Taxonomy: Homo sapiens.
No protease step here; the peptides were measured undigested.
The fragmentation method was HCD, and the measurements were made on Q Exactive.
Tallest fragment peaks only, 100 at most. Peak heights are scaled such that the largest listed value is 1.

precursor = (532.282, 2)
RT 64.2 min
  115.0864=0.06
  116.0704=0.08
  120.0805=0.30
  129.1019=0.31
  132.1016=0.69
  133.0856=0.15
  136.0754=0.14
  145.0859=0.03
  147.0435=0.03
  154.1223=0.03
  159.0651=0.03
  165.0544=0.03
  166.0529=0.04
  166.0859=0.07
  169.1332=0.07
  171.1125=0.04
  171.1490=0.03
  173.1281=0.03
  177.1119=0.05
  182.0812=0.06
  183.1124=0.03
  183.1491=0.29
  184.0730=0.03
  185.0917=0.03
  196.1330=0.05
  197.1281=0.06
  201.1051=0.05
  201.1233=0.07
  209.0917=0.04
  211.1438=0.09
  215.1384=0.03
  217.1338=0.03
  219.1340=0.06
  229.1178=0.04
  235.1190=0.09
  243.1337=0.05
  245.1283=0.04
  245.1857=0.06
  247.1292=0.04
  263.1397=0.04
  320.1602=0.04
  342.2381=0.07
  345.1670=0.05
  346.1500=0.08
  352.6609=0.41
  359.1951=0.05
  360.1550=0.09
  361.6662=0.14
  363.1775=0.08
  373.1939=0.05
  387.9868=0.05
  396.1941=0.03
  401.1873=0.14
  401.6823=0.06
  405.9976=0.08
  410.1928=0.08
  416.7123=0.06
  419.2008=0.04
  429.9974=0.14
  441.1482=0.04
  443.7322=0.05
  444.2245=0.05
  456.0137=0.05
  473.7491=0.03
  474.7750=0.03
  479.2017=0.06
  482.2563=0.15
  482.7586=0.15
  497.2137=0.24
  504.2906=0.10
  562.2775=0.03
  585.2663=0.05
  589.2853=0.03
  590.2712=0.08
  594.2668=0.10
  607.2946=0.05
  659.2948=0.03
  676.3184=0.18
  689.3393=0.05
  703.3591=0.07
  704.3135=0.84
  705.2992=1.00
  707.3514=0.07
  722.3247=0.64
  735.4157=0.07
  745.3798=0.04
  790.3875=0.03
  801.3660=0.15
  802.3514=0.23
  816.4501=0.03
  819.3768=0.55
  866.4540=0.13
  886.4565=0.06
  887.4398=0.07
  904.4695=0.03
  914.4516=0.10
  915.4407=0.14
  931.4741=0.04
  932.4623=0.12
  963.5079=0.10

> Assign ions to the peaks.
132.1016 y1, 245.1857 y2, 342.2381 y3, 363.1775 b3, 607.2946 b5, 722.3247 b6, 361.6662 b6++, 819.3768 b7, 410.1928 b7++, 932.4623 b8, 209.0917 b2-NH3, 345.1670 b3-H2O, 346.1500 b3-NH3, 589.2853 b5-H2O, 590.2712 b5-NH3, 704.3135 b6-H2O, 705.2992 b6-NH3, 352.6609 b6-H2O++, 801.3660 b7-H2O, 802.3514 b7-NH3, 401.1873 b7-H2O++, 401.6823 b7-NH3++, 914.4516 b8-H2O, 915.4407 b8-NH3, 904.4695 a8, 183.1491 int(PI-CO), 211.1438 int(PI), 217.1338 int(PF-CO), 235.1190 int(PH), 245.1283 int(PF), 360.1550 int(PFD), 497.2137 int(HPFD), 594.2668 int(PHPFD), 120.0805 F immonium

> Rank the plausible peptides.
  QPHPFDPIL (0.85)
  QHPPFDPLL (0.10)
The fragments do not clearly separate these candidates.

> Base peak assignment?
The ion at m/z 705.2992 is b6-NH3, corresponding to the first 6 residues (QPHPFD), charge 1+ after loss of ammonia.